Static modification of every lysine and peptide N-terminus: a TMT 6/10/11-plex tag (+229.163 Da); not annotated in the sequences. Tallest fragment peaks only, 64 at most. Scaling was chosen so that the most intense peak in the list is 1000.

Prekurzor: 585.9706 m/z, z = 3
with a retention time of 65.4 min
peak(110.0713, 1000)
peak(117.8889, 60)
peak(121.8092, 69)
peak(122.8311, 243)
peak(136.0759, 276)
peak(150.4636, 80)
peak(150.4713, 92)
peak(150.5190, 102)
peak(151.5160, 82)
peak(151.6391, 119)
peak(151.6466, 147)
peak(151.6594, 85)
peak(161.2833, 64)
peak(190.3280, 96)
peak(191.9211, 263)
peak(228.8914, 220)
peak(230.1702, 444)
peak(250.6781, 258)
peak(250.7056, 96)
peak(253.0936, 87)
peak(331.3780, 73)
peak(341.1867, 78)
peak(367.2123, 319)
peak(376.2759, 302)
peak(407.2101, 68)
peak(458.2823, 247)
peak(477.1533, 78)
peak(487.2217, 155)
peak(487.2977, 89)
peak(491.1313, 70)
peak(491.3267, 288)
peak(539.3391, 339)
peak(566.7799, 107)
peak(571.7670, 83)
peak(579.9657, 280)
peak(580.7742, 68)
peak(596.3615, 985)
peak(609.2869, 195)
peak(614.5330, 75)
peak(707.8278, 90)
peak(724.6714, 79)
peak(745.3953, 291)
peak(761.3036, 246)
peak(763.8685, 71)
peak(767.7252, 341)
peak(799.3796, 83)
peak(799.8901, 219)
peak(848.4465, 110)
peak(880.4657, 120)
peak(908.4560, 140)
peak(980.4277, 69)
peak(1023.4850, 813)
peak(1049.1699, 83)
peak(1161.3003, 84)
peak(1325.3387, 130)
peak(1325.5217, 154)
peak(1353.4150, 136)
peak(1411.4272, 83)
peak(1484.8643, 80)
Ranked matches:
1. LN[Deamidated]ETGYDHGYK: almost certain, 98%
Mods: deamidation on N2 | Formula: C73[13C]8H120N16[15N]2O25 | Calculated mass: 1754.8881 Da | Intensity explained: 54% | Bonds covered: 7 of 10 | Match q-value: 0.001 | Protein match: FMN-binding domain-containing protein (BWR10_11045, A0A0E3CLJ0) | Taxon: Lacticaseibacillus rhamnosus | Stretches of unproven order: L1-N2, E3-G5
Fragment ions: 376.28 -> y1 | 539.34 -> y2 | 596.36 -> y3 | 367.21 -> y4(2+) | 848.45 -> y5 | 458.28 -> b2 | 745.40 -> b5 | 908.46 -> b6 | 1023.49 -> b7 | 580.77 -> b8(2+) | 609.29 -> b9(2+) | 571.77 -> b8-H2O(2+) | 880.47 -> a6 | 579.97 -> prec-H2O(3+) | 253.09 -> int. DH | 110.07 -> immonium H | 136.08 -> immonium Y | 230.17 -> tag ion

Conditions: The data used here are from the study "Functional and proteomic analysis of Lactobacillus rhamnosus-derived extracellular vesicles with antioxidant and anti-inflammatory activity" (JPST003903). This one is from Lacticaseibacillus rhamnosus. Recorded for this sample: strain: BS-Pro-8 (KCTC 15876BP); material: bacterial vesicles (extracellular vesicles and cell-derived vesicles, pooled); method: TMT 6-plex, nano-LC C18, Orbitrap Exploris 480; tmt channels: extracellular vesicles and cell-derived vesicles. Digestion: trypsin. Fragmentation by HCD.